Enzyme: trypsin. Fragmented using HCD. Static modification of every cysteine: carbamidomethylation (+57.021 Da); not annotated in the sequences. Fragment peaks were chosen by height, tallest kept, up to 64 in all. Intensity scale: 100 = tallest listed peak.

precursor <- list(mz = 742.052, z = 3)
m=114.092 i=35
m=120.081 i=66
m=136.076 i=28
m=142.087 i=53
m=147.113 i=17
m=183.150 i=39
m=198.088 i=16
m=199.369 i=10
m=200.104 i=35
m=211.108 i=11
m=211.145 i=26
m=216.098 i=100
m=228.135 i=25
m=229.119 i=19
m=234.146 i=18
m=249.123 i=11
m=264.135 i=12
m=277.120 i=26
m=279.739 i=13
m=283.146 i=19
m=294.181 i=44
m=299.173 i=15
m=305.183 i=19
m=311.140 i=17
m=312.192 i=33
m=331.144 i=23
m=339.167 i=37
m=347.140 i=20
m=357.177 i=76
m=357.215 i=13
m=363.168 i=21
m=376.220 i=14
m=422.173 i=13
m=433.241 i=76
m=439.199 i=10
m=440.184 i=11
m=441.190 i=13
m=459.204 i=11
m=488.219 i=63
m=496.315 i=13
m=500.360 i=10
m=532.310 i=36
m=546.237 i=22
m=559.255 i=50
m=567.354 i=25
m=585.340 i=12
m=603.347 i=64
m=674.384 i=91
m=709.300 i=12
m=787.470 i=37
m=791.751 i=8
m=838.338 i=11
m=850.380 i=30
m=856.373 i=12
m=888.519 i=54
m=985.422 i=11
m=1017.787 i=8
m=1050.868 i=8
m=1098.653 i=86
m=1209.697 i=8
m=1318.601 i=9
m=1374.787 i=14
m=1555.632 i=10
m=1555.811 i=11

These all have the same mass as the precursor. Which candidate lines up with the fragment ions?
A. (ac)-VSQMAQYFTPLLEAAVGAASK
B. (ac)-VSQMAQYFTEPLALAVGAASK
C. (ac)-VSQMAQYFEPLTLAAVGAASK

C fits best. A count of matched b and y ions gives 15 for A, 15 for B and 17 for C.

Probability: 99%
Assigned peaks:
216.098 int. SQ
674.384 y8
1098.653 y12
433.241 y5
357.177 b3
120.081 immonium F
603.347 y7
488.219 b4
888.519 y10
142.087 b1
559.255 b5
294.181 int. PLT-H2O
183.150 int. PL-CO
787.470 y9
339.167 b3-H2O
532.310 y6
200.104 int. AQ
114.092 a1
312.192 int. PLT
850.380 b7
136.076 immonium Y
211.145 int. PL
277.120 int. FE
567.354 int. PLTLAA
228.135 int. AVG
331.144 int. QMA
363.168 int. AQY
347.140 int. SQM
305.183 y3
283.146 int. YF-CO
229.119 b2
234.146 y2
311.140 int. YF
147.113 y1
198.088 int. SQ-H2O
299.173 int. AAVG
376.220 y4
422.173 int. YFE-H2O
357.215 int. TLAA
496.315 int. PLTLA
585.340 y7-H2O
459.204 int. QMAQ
211.108 b2-H2O
440.184 int. YFE
249.123 int. FE-CO
439.199 int. QYF
1209.697 y13-H2O